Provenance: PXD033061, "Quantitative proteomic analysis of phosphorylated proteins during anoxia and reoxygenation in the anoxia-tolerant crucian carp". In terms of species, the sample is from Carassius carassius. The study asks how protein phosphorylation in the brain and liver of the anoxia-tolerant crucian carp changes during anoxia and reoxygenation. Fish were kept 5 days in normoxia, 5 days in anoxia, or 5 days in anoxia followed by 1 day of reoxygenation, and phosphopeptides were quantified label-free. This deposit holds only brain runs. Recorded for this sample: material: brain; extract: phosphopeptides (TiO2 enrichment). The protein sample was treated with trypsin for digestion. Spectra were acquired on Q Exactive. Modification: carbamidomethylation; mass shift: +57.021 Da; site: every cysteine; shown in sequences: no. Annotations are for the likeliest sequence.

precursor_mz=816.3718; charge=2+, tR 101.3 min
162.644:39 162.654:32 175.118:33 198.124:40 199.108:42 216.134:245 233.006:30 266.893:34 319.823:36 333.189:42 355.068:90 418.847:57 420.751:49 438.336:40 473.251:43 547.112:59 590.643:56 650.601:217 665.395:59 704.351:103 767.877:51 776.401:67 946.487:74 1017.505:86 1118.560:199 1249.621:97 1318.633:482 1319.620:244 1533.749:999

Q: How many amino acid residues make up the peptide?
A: The peptide has 14 residues.

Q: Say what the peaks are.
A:
mz,ion
175.118,y1
333.189,y3
704.351,y6
946.487,y8
1017.505,y9
1118.560,y10
1249.621,y11
216.134,b2
1318.633,y12-H3PO4
198.124,b2-H2O
199.108,b2-NH3

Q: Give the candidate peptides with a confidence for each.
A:
  SKS[+79.9663]MTAELEELASR, firm, 98%

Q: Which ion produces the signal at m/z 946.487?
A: That peak, m/z 946.487, is y8: the last 8 residues (ELEELASR), charge 1+.

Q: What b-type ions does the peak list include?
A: b2.